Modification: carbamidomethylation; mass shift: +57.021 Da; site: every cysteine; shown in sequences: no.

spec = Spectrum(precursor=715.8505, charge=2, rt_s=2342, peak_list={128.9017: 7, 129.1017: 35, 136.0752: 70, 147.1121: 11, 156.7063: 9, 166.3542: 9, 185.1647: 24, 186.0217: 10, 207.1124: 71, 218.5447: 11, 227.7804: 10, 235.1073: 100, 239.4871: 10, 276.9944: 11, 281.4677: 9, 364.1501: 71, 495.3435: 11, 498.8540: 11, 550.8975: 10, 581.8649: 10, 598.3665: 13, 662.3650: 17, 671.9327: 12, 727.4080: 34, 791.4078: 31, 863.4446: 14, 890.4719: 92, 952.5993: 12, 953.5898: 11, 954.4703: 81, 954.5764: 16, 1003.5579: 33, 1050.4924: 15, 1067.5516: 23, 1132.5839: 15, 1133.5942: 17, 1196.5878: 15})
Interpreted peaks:
- 662.3650: y5+
- 791.4078: y6+
- 954.4703: y7+
- 1067.5516: y8+
- 1196.5878: y9+
- 235.1073: b2+
- 364.1501: b3+
- 598.3665: y5-CH4SO+
- 727.4080: y6-CH4SO+
- 890.4719: y7-CH4SO+
- 1003.5579: y8-CH4SO+
- 207.1124: a2+
- 136.0752: imm(Y)
Plausible peptides:
1. YAEIYEINM[Oxidation]LR [99%]
Monoisotopic mass: 1429.6912 Da
Precursor mass error: -3.3 ppm
Intensity explained: 68%
Bonds covered: 5 of 10
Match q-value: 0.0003
Source protein: NADH-quinone oxidoreductase subunit I (nuoI, A5FKJ9)
Position in protein: 113-123
Stretches of unproven order: Y1-A2, I7-R11

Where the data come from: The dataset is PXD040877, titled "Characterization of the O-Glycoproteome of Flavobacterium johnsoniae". Taxon: Flavobacterium johnsoniae UW101. Sample conditions: strain: UW101; extract: SDS-PAGE gel bands, trypsin digest. The enzyme used for digestion was trypsin. What were the spectra measured on? Orbitrap Fusion Lumos.